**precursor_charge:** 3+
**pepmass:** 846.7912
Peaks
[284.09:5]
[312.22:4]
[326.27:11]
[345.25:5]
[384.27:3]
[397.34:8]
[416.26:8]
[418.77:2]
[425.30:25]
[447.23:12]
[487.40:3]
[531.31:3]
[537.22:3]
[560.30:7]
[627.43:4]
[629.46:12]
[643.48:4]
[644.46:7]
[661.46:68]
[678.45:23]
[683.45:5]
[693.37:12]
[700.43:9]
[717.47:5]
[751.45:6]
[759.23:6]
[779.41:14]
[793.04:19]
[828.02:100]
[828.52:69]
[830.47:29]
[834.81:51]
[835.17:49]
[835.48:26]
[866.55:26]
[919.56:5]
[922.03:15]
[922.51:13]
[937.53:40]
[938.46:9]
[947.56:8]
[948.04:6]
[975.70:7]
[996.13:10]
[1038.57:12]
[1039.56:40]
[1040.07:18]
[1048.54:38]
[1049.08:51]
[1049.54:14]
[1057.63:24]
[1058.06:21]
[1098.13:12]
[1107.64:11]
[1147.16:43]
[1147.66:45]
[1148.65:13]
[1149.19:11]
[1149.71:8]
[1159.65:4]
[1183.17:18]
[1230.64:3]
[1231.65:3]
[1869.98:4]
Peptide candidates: {"ILVVPLYPQYAAATTASTFDAVAR": 0.90}
Chemical formula: C118H184N28O34; Share of listed intensity explained: 38%; Bond coverage: 13 of 23; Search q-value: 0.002
Ion assignments:
326.27 b(3)
345.25 y(3)
397.34 a(4)
416.26 y(4)
425.30 b(4)
531.31 y(5)
629.46 b(11)++
678.45 y(6)
700.43 b(13)++
779.41 y(7)
828.02 b(16)-H2O++
866.55 y(8)
919.56 y(9)-H2O
922.03 b(18)-H2O++
937.53 y(9)
938.46 y(9) 13C
1038.57 y(10)
1048.54 y(20)-H2O++
1057.63 y(20)++
1147.16 b(22)++

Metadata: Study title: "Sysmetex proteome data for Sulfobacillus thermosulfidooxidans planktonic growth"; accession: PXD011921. Part of a biomining project studying planktonic and biofilm cells of acidophilic bacteria during bioleaching of chalcopyrite, with single and mixed species cultures and different inoculation orders. This dataset covers the proteome of planktonic Sulfobacillus thermosulfidooxidans cells. Sample conditions: organism: Sulfobacillus thermosulfidooxidans; strain: DSM 9293; genome: GCF_900176145.1; material: planktonic cells. Proteolysis was carried out with trypsin. The instrument used was LTQ Orbitrap Elite. Fragment tolerance: 0.5 m/z.